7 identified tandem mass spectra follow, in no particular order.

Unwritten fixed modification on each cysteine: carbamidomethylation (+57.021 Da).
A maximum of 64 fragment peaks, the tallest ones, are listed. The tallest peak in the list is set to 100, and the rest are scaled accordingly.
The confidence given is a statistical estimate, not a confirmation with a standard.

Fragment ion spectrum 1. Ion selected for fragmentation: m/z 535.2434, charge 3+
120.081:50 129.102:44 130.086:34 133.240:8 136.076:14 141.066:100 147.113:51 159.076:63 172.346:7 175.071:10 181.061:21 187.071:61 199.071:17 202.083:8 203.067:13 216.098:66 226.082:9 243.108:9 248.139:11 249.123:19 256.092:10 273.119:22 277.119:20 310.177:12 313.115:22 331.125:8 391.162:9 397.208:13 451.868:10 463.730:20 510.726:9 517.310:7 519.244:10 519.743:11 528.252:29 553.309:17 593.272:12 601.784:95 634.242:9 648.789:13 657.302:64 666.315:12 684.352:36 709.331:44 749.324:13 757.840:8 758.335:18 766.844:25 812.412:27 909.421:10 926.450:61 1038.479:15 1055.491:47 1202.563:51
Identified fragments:
120.08: imm(F)
129.10: y1-H2O+
130.09: y1-NH3+
136.08: imm(Y)
147.11: y1+
159.08: a2+
175.07: internal DS-CO
187.07: b2+
203.07: internal DS
216.10: internal SQ
243.11: internal NQ
249.12: internal FE-CO
256.09: b3-H2O+
277.12: internal FE
310.18: y2+
313.12: internal DSQ-H2O
331.13: internal DSQ
391.16: internal FEN
397.21: y3+
463.73: y7++
519.24: y8-H2O++
519.74: y8-NH3++
528.25: y8++
553.31: y4+
593.27: y9-NH3++
601.78: y9++
657.30: y10-NH3++
684.35: y5+
709.33: y11++
757.84: y12-H2O++
758.34: y12-NH3++
766.84: y12++
812.41: y6+
909.42: y7-NH3+
926.45: y7+
1038.48: y8-NH3+
1055.49: y8+
1202.56: y9+
Candidate sequences:
1) ADSQFENQMRSYK - very strong
Modifications: none | Precursor error: -0.8 ppm | Bond coverage: 11 of 12 | Neutral mass: 1602.708 Da

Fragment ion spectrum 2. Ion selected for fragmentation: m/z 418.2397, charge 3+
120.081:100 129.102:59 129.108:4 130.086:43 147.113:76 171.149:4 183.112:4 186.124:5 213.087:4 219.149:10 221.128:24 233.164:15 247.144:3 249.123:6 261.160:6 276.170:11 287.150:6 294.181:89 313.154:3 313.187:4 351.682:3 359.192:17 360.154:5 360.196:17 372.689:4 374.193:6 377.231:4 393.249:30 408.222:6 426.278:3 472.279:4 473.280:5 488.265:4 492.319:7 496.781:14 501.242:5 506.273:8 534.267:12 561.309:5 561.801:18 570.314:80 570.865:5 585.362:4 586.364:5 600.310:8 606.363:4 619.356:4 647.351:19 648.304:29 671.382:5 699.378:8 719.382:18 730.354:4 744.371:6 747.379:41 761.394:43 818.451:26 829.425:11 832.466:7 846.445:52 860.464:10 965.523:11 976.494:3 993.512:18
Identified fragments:
120.08: imm(F)
129.10: y1-H2O+
130.09: y1-NH3+
147.11: y1+
219.15: internal VF-CO
233.16: a2+
247.14: internal VF
261.16: b2+
276.17: y2-H2O+
294.18: y2+
313.19: internal NVV
372.69: b6-NH3++
393.25: y3+
488.27: y8-NH3++
492.32: y4+
496.78: y8++
501.24: internal RTEN
534.27: internal FRTE
561.31: y9-H2O++
561.80: y9-NH3++
570.31: y9++
606.36: y5+
619.36: a5+
647.35: b5+
744.37: b6-NH3+
761.39: b6+
832.47: a7+
860.46: b7+
Candidate sequences:
1) LFRTENVVFK - very strong
Modifications: none | Precursor error: -0.2 ppm | Bond coverage: 7 of 9 | Neutral mass: 1251.697 Da

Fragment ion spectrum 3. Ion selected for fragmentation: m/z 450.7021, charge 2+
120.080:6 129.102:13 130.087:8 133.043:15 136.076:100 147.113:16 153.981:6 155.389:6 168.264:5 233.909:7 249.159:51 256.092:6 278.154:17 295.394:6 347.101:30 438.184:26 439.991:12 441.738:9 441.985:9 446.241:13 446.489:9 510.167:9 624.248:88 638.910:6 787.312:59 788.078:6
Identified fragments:
129.10: y1-H2O+
130.09: y1-NH3+
133.04: imm(C(cam))
136.08: imm(Y)
147.11: y1+
249.16: a2+
278.15: y2+
347.10: internal GEC
438.18: y3+
510.17: internal YGEC
624.25: y5+
787.31: y6+
Candidate sequences:
1) LYGECMK - very strong
Modifications: only the fixed ones | Precursor error: +1.7 ppm | Bond coverage: 5 of 6 | Neutral mass: 899.390 Da

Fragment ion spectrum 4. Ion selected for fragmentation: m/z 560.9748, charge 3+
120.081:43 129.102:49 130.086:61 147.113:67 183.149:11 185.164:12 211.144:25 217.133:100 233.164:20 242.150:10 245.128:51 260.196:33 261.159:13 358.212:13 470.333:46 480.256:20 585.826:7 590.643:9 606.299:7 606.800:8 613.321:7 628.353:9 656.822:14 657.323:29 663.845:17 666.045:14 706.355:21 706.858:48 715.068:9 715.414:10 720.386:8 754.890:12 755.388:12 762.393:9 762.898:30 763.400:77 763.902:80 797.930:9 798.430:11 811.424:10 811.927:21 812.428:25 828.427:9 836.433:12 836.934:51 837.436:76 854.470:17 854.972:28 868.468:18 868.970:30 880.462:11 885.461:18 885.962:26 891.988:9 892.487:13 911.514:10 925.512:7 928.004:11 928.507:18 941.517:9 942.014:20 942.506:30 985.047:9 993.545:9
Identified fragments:
120.08: imm(F)
129.10: y1-H2O+
130.09: y1-NH3+
147.11: y1+
242.15: b3+
613.32: y11++
663.85: y12++
720.39: y13++
880.46: y8+
993.55: y9+
Candidate sequences:
1) GAILTTMLATRNFSGK - strong
Modifications: none | Precursor error: -0.2 ppm | Bond coverage: 6 of 15 | Neutral mass: 1679.903 Da

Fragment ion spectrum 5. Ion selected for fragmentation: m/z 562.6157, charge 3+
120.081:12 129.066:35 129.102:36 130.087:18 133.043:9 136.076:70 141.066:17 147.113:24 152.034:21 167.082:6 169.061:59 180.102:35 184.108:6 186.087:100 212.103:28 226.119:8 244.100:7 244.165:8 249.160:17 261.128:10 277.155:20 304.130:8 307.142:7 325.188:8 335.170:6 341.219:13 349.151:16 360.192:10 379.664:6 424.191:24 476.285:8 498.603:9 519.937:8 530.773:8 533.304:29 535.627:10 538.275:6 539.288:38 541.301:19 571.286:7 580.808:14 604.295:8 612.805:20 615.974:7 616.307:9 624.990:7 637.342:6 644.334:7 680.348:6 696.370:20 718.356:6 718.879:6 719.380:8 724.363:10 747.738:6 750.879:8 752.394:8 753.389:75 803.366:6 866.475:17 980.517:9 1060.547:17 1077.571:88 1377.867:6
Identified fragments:
129.10: y1-H2O+
130.09: y1-NH3+
136.08: imm(Y)
147.11: y1+
169.06: b2-NH3+
184.11: internal PN-CO
186.09: b2+
212.10: internal PN
249.16: internal YL-CO
261.13: internal LM[+15.9949]
277.16: internal YL
325.19: internal PNI
349.15: b3+
424.19: internal YLM[+15.9949]
476.29: y4+
530.77: y10-NH3++
533.30: y5+
539.29: y10++
580.81: y11-CH4SO++
604.30: y11-NH3++
612.81: y11++
696.37: y6+
718.88: y13-CH4SO++
719.38: y13-CH4SO++ 13C
750.88: y13++
753.39: y7+
866.48: y8+
980.52: y9+
1060.55: y10-NH3+
1077.57: y10+
Candidate sequences:
1) GQYLM[+15.9949]PNIGYGSNKK - very strong
Modifications: oxidation on M5 | Precursor error: +0.6 ppm | Bond coverage: 11 of 14 | Neutral mass: 1684.825 Da

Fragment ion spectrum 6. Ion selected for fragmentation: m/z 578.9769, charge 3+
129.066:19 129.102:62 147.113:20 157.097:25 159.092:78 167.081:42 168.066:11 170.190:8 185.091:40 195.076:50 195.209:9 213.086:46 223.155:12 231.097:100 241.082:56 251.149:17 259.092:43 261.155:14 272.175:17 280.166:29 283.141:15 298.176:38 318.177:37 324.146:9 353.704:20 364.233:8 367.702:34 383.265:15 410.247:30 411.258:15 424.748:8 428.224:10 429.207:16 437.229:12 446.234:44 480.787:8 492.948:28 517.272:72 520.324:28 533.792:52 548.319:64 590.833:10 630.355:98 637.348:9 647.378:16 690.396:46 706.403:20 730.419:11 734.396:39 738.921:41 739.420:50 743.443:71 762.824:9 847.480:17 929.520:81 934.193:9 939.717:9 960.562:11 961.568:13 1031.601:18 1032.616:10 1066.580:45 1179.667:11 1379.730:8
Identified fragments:
129.10: y1-H2O+
147.11: y1+
157.10: internal PS-CO
159.09: imm(W)
167.08: internal PS-H2O
185.09: internal PS
223.16: internal LH-CO
231.10: a2+
241.08: b2-H2O+
251.15: internal LH
259.09: b2+
261.16: y2+
280.17: internal PSL-H2O
298.18: internal PSL
318.18: y3+
324.15: internal HW
364.23: internal LLH
411.26: internal PSLL
428.22: y4-H2O+
429.21: y4-NH3+
437.23: internal LHW
446.23: y4+
492.95: y13+++
517.27: y5+
533.79: y9++
548.32: internal PSLLH
630.36: y6+
690.40: y12++
734.40: internal PSLLHW
738.92: y13++
739.42: y13++ 13C
743.44: y7+
929.52: y8+
1066.58: y9+
1179.67: y10+
Candidate sequences:
1) EEPSLLHWILAQGNK - very strong
Modifications: none | Precursor error: -0.7 ppm | Bond coverage: 12 of 14 | Neutral mass: 1733.909 Da

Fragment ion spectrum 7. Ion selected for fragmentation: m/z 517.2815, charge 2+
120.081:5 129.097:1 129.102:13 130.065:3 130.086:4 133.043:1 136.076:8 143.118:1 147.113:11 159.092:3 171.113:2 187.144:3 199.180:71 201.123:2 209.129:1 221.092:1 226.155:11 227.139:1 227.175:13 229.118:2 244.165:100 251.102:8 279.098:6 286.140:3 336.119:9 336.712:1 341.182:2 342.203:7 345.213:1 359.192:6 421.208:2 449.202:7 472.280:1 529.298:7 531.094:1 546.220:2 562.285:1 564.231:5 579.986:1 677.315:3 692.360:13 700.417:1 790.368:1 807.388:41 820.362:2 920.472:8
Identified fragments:
129.10: y1-H2O+
130.09: y1-NH3+
136.08: imm(Y)
143.12: internal GL-CO
147.11: y1+
171.11: internal GL
199.18: a2+
201.12: internal ID-CO
221.09: internal YG
226.16: y2-H2O+
227.14: y2-NH3+
227.18: b2+
229.12: internal ID
244.17: y2+
251.10: internal DY-CO
279.10: internal DY
286.14: internal GLD
336.12: internal DYG
341.18: y3-H2O+
342.20: b3+
359.19: y3+
449.20: internal IDYG
472.28: y4+
529.30: y5+
562.29: b5+
692.36: y6+
790.37: y7-NH3+
807.39: y7+
920.47: y8+
Candidate sequences:
1) LIDYGLDPK - very strong
Modifications: none | Precursor error: -0.7 ppm | Bond coverage: 8 of 8 | Neutral mass: 1032.548 Da

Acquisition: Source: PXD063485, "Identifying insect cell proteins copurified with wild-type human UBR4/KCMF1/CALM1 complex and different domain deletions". The origin of the sample is Trichoplusia ni. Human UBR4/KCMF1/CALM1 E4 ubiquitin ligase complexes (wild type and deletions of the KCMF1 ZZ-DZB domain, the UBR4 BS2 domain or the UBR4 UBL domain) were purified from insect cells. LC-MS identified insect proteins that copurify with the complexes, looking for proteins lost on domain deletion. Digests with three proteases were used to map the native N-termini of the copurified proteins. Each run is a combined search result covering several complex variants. Sample conditions: strain: High Five cells; material: purified recombinant human UBR4/KCMF1/CALM1 complex with copurified insect proteins; extract: HisTrap affinity and size-exclusion purification. The proteins were cleaved with trypsin. Data were collected with HCD fragmentation on Orbitrap Exploris 480.